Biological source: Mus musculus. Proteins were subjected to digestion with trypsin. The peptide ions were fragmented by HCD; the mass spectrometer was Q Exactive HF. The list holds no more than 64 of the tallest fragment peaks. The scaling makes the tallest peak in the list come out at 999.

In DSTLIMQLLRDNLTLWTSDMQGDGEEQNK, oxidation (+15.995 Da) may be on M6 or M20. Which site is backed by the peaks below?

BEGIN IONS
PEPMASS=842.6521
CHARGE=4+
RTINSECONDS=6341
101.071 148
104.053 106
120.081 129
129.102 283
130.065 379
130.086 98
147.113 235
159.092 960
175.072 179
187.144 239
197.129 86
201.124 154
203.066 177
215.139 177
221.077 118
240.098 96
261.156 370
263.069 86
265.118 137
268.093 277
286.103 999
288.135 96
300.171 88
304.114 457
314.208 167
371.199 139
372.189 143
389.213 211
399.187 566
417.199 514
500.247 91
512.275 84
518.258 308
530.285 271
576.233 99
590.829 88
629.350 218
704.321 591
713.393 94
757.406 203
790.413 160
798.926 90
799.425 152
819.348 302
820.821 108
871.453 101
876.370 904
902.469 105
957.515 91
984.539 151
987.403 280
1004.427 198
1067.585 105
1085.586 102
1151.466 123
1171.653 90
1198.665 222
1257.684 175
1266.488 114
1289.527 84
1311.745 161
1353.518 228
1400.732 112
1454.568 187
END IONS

What is seen for b13++ at 757.406, y12 at 1353.518 and y13 at 1454.568 fits M20 and does not fit M6. It is on M20, making the peptide DSTLIMQLLRDNLTLWTSDM[+15.9949]QGDGEEQNK.

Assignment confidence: 99%
Identified fragments: 147.113 -> y1, 261.156 -> y2, 389.213 -> y3, 518.258 -> y4, 704.321 -> y6, 819.348 -> y7, 876.370 -> y8, 1004.427 -> y9, 1151.466 -> y10, 576.233 -> y10++, 1266.488 -> y11, 1353.518 -> y12, 1454.568 -> y13, 820.821 -> y14++, 203.066 -> b2, 304.114 -> b3, 417.199 -> b4, 530.285 -> b5, 902.469 -> b8, 1171.653 -> b10, 1400.732 -> b12, 757.406 -> b13++, 957.515 -> b16++, 129.102 -> y1-H2O, 130.086 -> y1-NH3, 372.189 -> y3-NH3, 500.247 -> y4-H2O, 987.403 -> y9-NH3, 1289.527 -> y12-CH4SO, 286.103 -> b3-H2O, 399.187 -> b4-H2O, 512.275 -> b5-H2O, 798.926 -> b14-H2O++, 799.425 -> b14-NH3++, 175.072 -> a2, 187.144 -> int TL-CO, 197.129 -> int TL-H2O, 215.139 -> int TL, 263.069 -> int DM[+15.9949], 288.135 -> int WT, 300.171 -> int LW, 101.071 -> imm. Q, 104.053 -> imm. M, 159.092 -> imm. W